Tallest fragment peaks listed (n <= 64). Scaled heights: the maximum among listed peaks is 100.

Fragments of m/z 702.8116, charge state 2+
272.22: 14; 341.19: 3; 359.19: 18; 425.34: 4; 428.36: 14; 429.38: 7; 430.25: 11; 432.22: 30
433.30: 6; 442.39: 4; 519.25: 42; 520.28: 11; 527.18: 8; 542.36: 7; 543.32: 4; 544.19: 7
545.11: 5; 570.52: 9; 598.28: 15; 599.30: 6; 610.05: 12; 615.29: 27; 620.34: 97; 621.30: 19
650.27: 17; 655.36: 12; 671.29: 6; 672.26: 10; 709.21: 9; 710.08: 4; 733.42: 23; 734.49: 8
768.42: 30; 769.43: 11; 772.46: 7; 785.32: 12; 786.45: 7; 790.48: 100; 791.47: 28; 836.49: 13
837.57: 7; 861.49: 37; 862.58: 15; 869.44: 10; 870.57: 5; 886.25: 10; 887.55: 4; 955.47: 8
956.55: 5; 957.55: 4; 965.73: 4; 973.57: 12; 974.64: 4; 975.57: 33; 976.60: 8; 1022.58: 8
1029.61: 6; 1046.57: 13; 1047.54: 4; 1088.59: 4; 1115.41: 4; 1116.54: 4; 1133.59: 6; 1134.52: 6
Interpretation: DAD[Carbamidomethyl]ANAGLTSC[Carbamidomethyl]PR (confidence 40%); or [Carbamidomethyl]-DADANAGLTSC[Carbamidomethyl]PR (confidence 20%); or D[Carbamidomethyl]ADANAGLTSC[Carbamidomethyl]PR (confidence 15%)
The fragments leave the site open.
Measured neutral mass: 1403.609 Da
Ion assignments (top candidate):
272.22: 14 (y2); 341.19: 3 (b3-H2O); 359.19: 18 (b3); 425.34: 4 (unknown); 428.36: 14 (unknown); 429.38: 7 (unknown); 430.25: 11 (b4); 432.22: 30 (y3)
433.30: 6 (y3 isotope); 442.39: 4 (unknown); 519.25: 42 (y4); 520.28: 11 (y4 isotope); 527.18: 8 (b5-NH3); 542.36: 7 (unknown); 543.32: 4 (unknown); 544.19: 7 (b5)
545.11: 5 (unknown); 570.52: 9 (unknown); 598.28: 15 (b6-NH3); 599.30: 6 (b6-NH3 isotope); 610.05: 12 (y11^2+); 615.29: 27 (b6); 620.34: 97 (y5); 621.30: 19 (y5 isotope)
650.27: 17 (unknown); 655.36: 12 (b7-NH3); 671.29: 6 (unknown); 672.26: 10 (b7); 709.21: 9 (unknown); 710.08: 4 (unknown); 733.42: 23 (y6); 734.49: 8 (y6 isotope)
768.42: 30 (b8-NH3); 769.43: 11 (b8-NH3 isotope); 772.46: 7 (y7-H2O); 785.32: 12 (b8); 786.45: 7 (b8 isotope); 790.48: 100 (y7); 791.47: 28 (y7 isotope); 836.49: 13 (unknown)
837.57: 7 (unknown); 861.49: 37 (y8); 862.58: 15 (y8 isotope); 869.44: 10 (b9-NH3); 870.57: 5 (b9-NH3 isotope); 886.25: 10 (unknown); 887.55: 4 (unknown); 955.47: 8 (b10-H2O)
956.55: 5 (unknown); 957.55: 4 (unknown); 965.73: 4 (unknown); 973.57: 12 (b10); 974.64: 4 (b10 isotope); 975.57: 33 (y9); 976.60: 8 (y9 isotope); 1022.58: 8 (unknown)
1029.61: 6 (y10-NH3); 1046.57: 13 (y10); 1047.54: 4 (y10 isotope); 1088.59: 4 (unknown); 1115.41: 4 (b11-H2O); 1116.54: 4 (unknown); 1133.59: 6 (b11); 1134.52: 6 (b11 isotope)

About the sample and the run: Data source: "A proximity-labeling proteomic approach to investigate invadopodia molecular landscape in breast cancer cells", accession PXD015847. The sample was sourced from Homo sapiens. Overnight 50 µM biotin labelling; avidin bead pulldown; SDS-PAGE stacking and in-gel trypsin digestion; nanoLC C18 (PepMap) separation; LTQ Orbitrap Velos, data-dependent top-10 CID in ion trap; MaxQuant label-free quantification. Recorded for this sample: strain: MDA-MB-231; material: cells; extract: avidin pulldown of biotinylated proteins. For digestion, trypsin was used. The instrument used was LTQ Orbitrap Velos. Low-resolution MS/MS; allow 0.5 m/z on fragment masses.